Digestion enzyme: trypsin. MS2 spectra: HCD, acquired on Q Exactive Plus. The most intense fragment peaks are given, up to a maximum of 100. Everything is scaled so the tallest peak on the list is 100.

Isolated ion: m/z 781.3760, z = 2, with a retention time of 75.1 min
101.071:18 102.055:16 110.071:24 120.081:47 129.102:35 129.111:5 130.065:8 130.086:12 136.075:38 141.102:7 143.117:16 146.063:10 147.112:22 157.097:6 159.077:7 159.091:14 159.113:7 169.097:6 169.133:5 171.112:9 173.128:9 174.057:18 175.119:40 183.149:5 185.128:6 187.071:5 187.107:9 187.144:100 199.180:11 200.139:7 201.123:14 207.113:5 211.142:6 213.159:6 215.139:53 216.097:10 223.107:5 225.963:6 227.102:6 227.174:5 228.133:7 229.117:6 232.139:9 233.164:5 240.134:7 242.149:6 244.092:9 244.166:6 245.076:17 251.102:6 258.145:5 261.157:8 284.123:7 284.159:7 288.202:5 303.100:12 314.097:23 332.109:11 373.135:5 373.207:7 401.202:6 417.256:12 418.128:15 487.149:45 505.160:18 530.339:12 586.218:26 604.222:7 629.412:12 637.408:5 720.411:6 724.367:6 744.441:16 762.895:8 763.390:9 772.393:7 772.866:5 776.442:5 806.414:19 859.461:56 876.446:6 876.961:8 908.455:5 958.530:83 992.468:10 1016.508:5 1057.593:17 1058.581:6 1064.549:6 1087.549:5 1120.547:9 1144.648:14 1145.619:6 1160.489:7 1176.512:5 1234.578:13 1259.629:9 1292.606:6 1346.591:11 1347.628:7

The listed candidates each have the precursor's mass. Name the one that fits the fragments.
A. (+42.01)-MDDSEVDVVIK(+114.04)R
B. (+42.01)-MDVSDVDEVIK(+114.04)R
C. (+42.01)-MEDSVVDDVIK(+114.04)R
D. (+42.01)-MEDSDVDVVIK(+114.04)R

C, i.e. (+42.01)-MEDSVVDDVIK(+114.04)R. b and y ions with a match: 5 for A, 5 for B, 13 for C and 10 for D.

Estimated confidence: 90%
Marked peaks:
102.06 → E immonium
146.06 → a1
174.06 → b1
175.12 → y1
303.10 → b2
314.10 → int(EDS-H2O)
332.11 → int(EDS)
401.20 → int(DSVV)
417.26 → y2
418.13 → b3
487.15 → b4-H2O
505.16 → b4
530.34 → y3
586.22 → b5-H2O
604.22 → b5
629.41 → y4
744.44 → y5
772.87 → precursor-NH3 2+
859.46 → y6
958.53 → y7
1057.59 → y8